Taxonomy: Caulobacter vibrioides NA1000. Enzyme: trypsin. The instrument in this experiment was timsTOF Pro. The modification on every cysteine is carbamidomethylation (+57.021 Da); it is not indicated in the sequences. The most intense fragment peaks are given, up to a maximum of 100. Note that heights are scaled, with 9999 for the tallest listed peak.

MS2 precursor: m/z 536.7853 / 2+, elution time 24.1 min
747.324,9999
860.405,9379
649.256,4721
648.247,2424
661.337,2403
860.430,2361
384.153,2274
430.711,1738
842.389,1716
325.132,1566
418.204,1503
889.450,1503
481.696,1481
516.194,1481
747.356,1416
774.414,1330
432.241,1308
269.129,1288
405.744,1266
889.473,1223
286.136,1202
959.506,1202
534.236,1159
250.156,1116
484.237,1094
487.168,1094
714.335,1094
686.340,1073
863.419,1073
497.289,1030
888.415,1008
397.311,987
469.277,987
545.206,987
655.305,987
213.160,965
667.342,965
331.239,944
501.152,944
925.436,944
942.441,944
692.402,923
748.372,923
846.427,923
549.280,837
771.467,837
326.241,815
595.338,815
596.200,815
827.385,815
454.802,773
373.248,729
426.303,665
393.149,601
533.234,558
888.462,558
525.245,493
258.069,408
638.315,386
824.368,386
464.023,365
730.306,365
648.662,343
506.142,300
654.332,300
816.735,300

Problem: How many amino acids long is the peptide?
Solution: A total of 9 residues.

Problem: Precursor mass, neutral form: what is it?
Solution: 1071.556 Da, found by subtracting 1.00728 from the m/z and multiplying the difference by 2.

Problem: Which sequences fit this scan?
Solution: VLIVDDNER
Match probability: 99%

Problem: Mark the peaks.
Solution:
213.160 → b(2)
326.241 → b(3)
418.204 → y(3)
430.711 → y(7)²⁺
533.234 → y(4)
648.247 → y(5)
730.306 → y(6)-NH3
747.324 → y(6)
842.389 → y(7)-H2O
860.405 → y(7)